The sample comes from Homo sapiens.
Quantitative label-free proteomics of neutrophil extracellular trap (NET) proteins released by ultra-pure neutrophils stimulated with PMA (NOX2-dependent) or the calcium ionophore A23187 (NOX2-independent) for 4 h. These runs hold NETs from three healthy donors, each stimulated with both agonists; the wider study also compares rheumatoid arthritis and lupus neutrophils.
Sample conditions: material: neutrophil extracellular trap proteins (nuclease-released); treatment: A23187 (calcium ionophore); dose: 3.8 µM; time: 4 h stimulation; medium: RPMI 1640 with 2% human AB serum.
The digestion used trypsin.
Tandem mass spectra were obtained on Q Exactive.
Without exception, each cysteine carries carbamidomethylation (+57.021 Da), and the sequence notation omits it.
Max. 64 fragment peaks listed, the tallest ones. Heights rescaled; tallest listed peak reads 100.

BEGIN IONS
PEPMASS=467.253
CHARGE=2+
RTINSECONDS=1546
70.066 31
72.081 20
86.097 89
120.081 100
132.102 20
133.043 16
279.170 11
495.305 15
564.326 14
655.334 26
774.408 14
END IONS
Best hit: GRPLACFL
Assignment confidence: 0.75
Explained peaks:
y1+ +L: 132.102
y2+ +F: 279.170
b5+: 495.305
b6+ +C: 655.334
imm P: 70.066
imm L/I: 86.097
imm F: 120.081
imm C(cam): 133.043